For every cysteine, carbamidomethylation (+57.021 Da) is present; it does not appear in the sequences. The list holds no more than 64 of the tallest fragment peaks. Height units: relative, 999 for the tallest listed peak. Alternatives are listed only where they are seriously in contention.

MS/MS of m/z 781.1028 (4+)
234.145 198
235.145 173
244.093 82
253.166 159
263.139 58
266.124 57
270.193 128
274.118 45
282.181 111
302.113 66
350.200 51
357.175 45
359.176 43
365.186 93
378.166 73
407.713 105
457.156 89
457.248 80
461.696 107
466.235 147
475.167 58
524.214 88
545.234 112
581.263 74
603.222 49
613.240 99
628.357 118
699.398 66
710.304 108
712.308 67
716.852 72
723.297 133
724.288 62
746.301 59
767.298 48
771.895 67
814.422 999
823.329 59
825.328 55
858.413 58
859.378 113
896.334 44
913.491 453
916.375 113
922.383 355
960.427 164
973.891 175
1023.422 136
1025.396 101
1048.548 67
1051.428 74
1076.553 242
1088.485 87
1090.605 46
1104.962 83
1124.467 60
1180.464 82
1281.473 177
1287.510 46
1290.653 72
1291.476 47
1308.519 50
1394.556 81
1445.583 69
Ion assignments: y2+ = 234.145, y3+ = 365.186, y4+ = 466.235, y5+ = 581.263, y6+ = 710.304, y7+ = 825.328, y8+ = 922.383, y8++ = 461.696, y9+ = 1051.428, y10+ = 1180.464, y11+ = 1308.519, y12+ = 1445.583, y12++ = 723.297, y14++ = 823.329, y15++ = 916.375, y16++ = 973.891, y17++ = 1023.422, y18++ = 1104.962, b2+ = 270.193, b5+ = 628.357, b6+ = 699.398, b6++ = 350.200, b7+ = 814.422, b7++ = 407.713, b8+ = 913.491, b8++ = 457.248, b9+ = 1076.553, b11+ = 1290.653, b2-NH3+ = 253.166, internal-VY-CO = 235.145, internal-VY = 263.139, internal-HQ = 266.124, internal-DW-CO = 274.118, internal-DW = 302.113, internal-DVY = 378.166, internal-PDED = 457.156, internal-EHQE = 524.214, internal-PFNAD = 545.234
Assignment: IRPFNADVYVDWAEHQEEPDEDTMSK (very strong)
Mods: none; Formula: C136H197N35O48S; Monoisotopic mass: 3120.3771 Da; Mass error: +1.6 ppm; Share of listed intensity explained: 73%; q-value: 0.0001; Protein: RRM domain-containing protein (hrpr-1, Q9NLD1); Residues: 350-375; Species: Caenorhabditis elegans; Order not shown by the fragments: I1-R2, P3-N5, A13-E14, S25-K26

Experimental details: Organisms in this study: Caenorhabditis elegans and Homo sapiens. For digestion, trypsin was used. The measurements used Q Exactive HF as the mass spectrometer and HCD for fragmentation.